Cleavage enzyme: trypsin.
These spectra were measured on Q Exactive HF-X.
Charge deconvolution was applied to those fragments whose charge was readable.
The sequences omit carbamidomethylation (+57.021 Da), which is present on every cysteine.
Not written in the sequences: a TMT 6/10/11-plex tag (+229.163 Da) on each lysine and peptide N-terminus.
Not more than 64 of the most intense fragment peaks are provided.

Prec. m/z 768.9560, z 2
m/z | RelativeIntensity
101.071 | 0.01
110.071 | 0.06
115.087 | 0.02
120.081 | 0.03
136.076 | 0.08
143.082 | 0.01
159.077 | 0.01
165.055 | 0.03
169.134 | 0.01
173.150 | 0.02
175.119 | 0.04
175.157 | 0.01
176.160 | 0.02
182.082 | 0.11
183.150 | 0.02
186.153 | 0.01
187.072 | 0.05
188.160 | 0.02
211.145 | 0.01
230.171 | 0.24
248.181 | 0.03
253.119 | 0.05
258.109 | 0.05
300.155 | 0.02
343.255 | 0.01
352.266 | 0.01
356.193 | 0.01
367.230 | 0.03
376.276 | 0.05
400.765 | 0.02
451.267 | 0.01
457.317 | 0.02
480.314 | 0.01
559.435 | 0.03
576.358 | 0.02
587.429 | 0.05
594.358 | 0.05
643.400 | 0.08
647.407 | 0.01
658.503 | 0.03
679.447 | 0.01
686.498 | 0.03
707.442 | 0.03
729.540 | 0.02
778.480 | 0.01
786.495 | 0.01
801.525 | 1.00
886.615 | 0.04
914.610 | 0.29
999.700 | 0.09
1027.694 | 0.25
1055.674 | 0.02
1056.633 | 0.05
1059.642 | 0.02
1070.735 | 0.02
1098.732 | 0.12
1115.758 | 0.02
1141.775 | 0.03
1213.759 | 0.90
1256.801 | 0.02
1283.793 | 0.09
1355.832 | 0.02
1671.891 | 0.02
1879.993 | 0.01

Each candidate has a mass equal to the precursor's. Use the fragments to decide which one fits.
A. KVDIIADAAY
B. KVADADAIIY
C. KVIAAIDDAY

A
The counts of b and y ions that match are 10 for A, 4 for B and 5 for C.

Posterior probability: 99%
Peak labels: AA-28 internal = 115.087, immonium Y = 136.076, AA internal = 143.082, AD-28 internal = 159.077, y1 = 182.082, AD internal = 187.072, tag ion = 230.171, y2 = 253.119, ADA internal = 258.109, IAD internal = 300.155, a1 = 559.435, b1 = 587.429, a2 = 658.503, b2 = 686.498, b3 = 801.525, a4 = 886.615, b4 = 914.610, a5 = 999.700, b5 = 1027.694, a6 = 1070.735, b6 = 1098.732, b7 = 1213.759, b9 = 1355.832